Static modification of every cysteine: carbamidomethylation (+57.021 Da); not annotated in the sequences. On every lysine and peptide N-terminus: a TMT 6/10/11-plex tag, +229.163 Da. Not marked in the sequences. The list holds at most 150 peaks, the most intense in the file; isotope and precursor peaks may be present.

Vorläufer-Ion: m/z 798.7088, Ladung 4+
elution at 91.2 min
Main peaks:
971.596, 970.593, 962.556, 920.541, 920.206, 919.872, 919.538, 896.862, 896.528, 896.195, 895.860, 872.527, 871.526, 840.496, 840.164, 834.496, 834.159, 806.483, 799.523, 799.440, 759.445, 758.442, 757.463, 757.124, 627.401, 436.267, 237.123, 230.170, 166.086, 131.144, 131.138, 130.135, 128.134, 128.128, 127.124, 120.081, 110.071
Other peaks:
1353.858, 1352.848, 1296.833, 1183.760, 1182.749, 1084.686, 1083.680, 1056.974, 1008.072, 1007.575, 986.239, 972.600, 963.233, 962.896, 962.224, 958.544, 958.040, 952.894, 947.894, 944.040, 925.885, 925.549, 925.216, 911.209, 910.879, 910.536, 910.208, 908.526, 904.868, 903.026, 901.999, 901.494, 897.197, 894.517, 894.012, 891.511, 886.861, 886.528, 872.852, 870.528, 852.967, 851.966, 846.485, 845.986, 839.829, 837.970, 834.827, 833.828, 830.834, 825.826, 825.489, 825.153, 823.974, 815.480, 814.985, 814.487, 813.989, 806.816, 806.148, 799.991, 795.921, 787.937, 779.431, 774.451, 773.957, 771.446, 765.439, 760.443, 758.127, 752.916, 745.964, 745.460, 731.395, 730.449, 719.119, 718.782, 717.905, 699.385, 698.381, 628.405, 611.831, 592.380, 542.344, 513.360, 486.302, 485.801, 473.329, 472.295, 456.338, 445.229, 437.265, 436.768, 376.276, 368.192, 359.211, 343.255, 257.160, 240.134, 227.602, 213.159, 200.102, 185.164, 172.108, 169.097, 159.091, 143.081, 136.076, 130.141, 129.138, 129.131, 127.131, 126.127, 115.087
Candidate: LLGNMIVIVLGHHLGKDFTPAAQAAF
Certainty: 99%
Modified residues: only the fixed ones | Bonds covered: 23 of 25 | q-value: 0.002 | Measured neutral mass: 3190.806 Da
Peak annotations: 110.071 (immonium H), 115.087 (internal-AA-CO), 120.081 (immonium F), 126.127 (reporter ion), 127.124 (reporter ion), 127.131 (reporter ion), 128.128 (reporter ion), 128.134 (reporter ion), 129.131 (reporter ion), 129.138 (reporter ion), 130.135 (reporter ion), 130.141 (reporter ion), 131.138 (reporter ion), 131.144 (reporter ion), 143.081 (internal-AA), 166.086 (y1), 169.097 (internal-PA), 172.108 (internal-AQ-CO), 185.164 (internal-IV-CO), 200.102 (internal-AQ), 213.159 (internal-IV), 230.170 (tag ion), 237.123 (y2), 240.134 (internal-PAA), 343.255 (b1), 368.192 (internal-PAAQ), 445.229 (internal-LGHH), 456.338 (b2), 513.360 (b3), 627.401 (b4), 628.405 (b4 isotope), 698.381 (y11++), 718.782 (b16+++), 719.119 (b16+++ isotope), 730.449 (a5), 745.460 (b12++), 745.964 (b12++ isotope), 757.124 (b17+++), 757.463 (b17+++ isotope), 758.442 (b5), 759.445 (b5 isotope), 760.443 (b5 2nd isotope), 806.148 (b18+++), 806.483 (b18+++ isotope), 806.816 (b18+++ 2nd isotope), 813.989 (b13++), 814.487 (b13++ isotope), 814.985 (b13++ 2nd isotope), 815.480 (b13++ 3rd isotope), 839.829 (b19+++), 840.164 (b19+++ isotope), 840.496 (b19+++ 2nd isotope), 851.966 (y14++), 870.528 (b14++), 871.526 (b6), 872.527 (b6 isotope), 895.860 (b21+++), 896.195 (b21+++ isotope), 896.528 (b21+++ 2nd isotope), 896.862 (b21+++ 3rd isotope), 919.538 (b22+++), 919.872 (b22+++ isotope), 920.206 (b22+++ 2nd isotope), 920.541 (b22+++ 3rd isotope), 962.224 (b23+++), 962.556 (b23+++ isotope), 962.896 (b23+++ 2nd isotope), 963.233 (b23+++ 3rd isotope), 970.593 (b7), 971.596 (b7 isotope), 972.600 (b7 2nd isotope), 1083.680 (b8), 1084.686 (b8 isotope), 1182.749 (b9), 1183.760 (b9 isotope), 1352.848 (b11), 1353.858 (b11 isotope)

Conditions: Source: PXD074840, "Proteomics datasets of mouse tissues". Biological source: Mus musculus. The sample: strain: C57BL/6N; sex: male and female mixed in TMT set. Proteins were digested with trypsin. Tandem mass spectra were obtained on Orbitrap Exploris 240 by means of HCD fragmentation.